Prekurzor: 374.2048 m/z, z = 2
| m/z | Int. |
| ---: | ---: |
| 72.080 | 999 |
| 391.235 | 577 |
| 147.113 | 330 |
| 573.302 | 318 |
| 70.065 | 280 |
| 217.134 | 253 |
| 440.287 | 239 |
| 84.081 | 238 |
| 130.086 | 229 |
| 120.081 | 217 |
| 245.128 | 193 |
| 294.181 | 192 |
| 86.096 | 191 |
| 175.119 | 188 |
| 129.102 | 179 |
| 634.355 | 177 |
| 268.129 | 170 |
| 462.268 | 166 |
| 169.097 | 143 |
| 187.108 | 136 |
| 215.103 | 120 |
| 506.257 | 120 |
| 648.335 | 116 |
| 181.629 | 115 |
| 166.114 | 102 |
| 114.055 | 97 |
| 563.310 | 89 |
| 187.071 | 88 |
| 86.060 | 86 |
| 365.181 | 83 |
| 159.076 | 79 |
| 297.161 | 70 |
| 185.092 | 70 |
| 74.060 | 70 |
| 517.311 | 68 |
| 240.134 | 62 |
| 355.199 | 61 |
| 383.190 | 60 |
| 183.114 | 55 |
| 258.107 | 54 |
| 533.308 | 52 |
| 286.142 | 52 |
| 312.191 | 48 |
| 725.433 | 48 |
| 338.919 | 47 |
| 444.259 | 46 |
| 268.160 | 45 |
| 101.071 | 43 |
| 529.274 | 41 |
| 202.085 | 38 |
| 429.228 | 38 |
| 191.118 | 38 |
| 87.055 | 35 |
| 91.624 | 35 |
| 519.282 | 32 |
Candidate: VDAAPFK
Estimated confidence: high
Competing matches: none
Formula: C35H54N8O10; Error: -1.7 ppm; Cleavages seen: 6 of 6; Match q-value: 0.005; Neutral mass: 746.395 Da; Stretches of unproven order: none
Peak annotations: 147.11 [y1], 294.18 [y2], 391.24 [y3], 462.27 [y4], 533.31 [y5], 648.34 [y6], 215.10 [b2], 286.14 [b3], 129.10 [y1-18], 130.09 [y1-17], 444.26 [y4-18], 268.13 [b3-18], 187.11 [a2], 159.08 [int. DA-28], 169.10 [int. AP], 187.07 [int. DA], 217.13 [int. PF-28], 240.13 [int. AAP], 245.13 [int. PF], 258.11 [int. DAA], 70.07 [imm(P)], 72.08 [imm(V)], 84.08 [imm(K-17)], 120.08 [imm(F)]

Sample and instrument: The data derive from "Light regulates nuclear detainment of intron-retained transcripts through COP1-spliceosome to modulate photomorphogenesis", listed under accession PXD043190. Source species: Arabidopsis thaliana. Cleaved with trypsin. The spectra come from Orbitrap Fusion, and fragmentation was by HCD.